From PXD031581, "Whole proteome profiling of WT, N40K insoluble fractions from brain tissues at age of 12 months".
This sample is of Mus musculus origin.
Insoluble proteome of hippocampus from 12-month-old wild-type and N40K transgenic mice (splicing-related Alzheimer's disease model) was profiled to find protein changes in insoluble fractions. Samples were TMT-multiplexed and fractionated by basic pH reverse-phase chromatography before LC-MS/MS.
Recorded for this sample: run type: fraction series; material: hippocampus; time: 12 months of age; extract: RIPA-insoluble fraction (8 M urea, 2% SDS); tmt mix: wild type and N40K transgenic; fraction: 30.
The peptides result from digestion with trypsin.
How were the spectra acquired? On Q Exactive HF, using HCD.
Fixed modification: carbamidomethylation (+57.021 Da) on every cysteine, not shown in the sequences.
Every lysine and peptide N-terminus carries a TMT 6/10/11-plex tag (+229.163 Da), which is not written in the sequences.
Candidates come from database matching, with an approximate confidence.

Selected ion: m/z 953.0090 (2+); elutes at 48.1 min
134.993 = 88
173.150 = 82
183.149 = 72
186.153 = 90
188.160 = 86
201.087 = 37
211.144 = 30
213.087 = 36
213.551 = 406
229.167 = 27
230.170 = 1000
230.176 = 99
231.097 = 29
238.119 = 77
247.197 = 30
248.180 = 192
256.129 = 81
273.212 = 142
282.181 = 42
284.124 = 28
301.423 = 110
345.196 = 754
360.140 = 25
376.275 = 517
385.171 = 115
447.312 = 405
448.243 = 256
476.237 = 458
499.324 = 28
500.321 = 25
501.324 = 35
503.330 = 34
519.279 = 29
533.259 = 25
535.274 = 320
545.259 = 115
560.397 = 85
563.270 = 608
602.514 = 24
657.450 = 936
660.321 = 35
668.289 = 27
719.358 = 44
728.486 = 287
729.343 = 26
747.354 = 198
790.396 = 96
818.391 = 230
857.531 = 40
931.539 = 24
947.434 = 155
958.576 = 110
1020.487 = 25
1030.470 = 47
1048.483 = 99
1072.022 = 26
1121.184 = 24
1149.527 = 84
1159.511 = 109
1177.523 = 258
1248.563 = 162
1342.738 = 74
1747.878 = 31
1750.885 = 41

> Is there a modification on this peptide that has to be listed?
None to report.

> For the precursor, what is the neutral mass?
M = (m/z − 1.00728) × 2 = 1904.003 Da.

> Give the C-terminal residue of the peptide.
Lysine [K].

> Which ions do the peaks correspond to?
y(1) +K (376.275) | y(2) +A (447.312) | y(3) +L (560.397) | y(4) +P (657.450) | y(5) +A (728.486) | y(6) +E (857.531) | y(7) +T (958.576) | y(11) (1342.738) | b(1) +D (345.196) | b(2) +M (476.237) | b(3) +S (563.270) | b(4) +P (660.321) | b(5) +S (747.354) | b(6) +A (818.391) | b(7) +E (947.434) | b(8) +T (1048.483) | b(9) +E (1177.523) | b(10) +A (1248.563) | b(3)-18 (545.259) | b(5)-18 (729.343) | b(8)-18 (1030.470) | b(9)-18 (1159.511) | a(2) (448.243) | a(3) (535.274) | a(5) (719.358) | a(6) (790.396) | a(8) (1020.487) | a(9) (1149.527) | int(PL-28) (183.149) | int(AE) (201.087) | int(PL) (211.144) | int(ET-18) (213.087) | int(ET) (231.097) | int(PSA-18) (238.119) | int(PSA) (256.129) | int(APL) (282.181) | int(ETE) (360.140) | int(PSAE) (385.171) | tag ion (230.170)

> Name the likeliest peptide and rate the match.
* DMSPSAETEAPLAK, 99%

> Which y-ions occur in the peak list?
y1, y2, y3, y4, y5, y6, y7 and y11.

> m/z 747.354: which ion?
m/z 747.354 is assigned as b(5), that is, the first 5 residues (DMSPS), charge 1+.

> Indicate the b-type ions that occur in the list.
b1, b2, b3, b4, b5, b6, b7, b8, b9 and b10.